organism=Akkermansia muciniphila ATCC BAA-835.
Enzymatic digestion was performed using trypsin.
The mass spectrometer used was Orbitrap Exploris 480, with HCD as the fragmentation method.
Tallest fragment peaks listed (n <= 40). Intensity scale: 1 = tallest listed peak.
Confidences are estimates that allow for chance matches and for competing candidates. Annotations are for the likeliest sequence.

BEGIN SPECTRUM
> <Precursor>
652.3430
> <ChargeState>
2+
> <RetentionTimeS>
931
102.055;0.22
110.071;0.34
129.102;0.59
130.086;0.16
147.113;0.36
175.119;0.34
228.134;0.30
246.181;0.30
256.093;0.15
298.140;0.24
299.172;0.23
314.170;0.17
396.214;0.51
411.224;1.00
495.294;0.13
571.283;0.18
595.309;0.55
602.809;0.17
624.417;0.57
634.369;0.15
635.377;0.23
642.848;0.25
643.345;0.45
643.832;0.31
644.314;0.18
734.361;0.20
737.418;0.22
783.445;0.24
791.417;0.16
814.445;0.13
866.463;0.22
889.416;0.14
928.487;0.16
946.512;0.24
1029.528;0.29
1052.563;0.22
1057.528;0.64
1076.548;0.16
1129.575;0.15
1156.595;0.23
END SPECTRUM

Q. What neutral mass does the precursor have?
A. 1302.671 Da, i.e. (m/z − 1.00728) × 2.

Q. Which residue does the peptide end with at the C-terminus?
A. That is arginine (R).

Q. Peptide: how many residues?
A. 11 amino acid residues.

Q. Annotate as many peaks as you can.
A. y1 (175.119), y6 (791.417), y6 2+ (396.214), y9 (1076.548), y10 2+ (602.809), b2 (228.134), b3 (299.172), b6 (644.314), b10 (1129.575), y7-NH3 (889.416), precursor-NH3 2+ (643.832), Imm-E (102.055)

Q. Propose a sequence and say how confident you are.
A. VQAVDMTEVRR
Match probability: 0.99
Apparently also in the isolation window: ETSNRILNEVK/2 at m/z 651.85, with y1 (147.113), y2 (246.181), b7 (814.445), b8 (928.487), b9 (1057.528), b10 (1156.595)